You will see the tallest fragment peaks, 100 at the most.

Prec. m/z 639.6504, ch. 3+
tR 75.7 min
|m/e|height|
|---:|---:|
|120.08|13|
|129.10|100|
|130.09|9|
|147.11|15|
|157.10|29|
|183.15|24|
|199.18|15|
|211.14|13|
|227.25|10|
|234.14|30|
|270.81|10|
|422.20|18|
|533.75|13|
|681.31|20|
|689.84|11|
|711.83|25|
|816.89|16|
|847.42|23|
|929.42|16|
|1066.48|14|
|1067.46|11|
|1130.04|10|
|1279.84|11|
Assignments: {"147.11": "y(1) +K", "234.14": "y(2) +S", "422.20": "y(4) +GM", "681.31": "y(6) +C(cam)V", "929.42": "y(8) +TF", "1066.48": "y(9) +H", "533.75": "y(9)²⁺", "711.83": "y(12)²⁺ +LNE", "816.89": "y(14)²⁺ +PI", "157.10": "b(2) +GV", "130.09": "y(1)-NH3", "689.84": "b(12)-H2O²⁺", "129.10": "a(2)", "183.15": "int. PI-CO", "211.14": "int. PI", "120.08": "immonium F"}
Top candidate: GVQPILNEHTFC(cam)VGMSK, 99%
Precursor mass error: +0.5 ppm
Backbone bonds with an ion: 9 of 16
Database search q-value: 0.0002
Protein match: Haptoglobin-related protein (HPR, P00739)
Residues: 271-287
Observed mass: 1915.929 Da

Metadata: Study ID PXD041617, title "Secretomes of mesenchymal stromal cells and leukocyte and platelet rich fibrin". Species sampled: Homo sapiens. The sample: material: L-PRF conditioned medium; extract: conditioned medium, 3 kDa ultrafiltration. Protease for the digest: trypsin. MS instrument: LTQ Orbitrap Elite | fragmentation: HCD.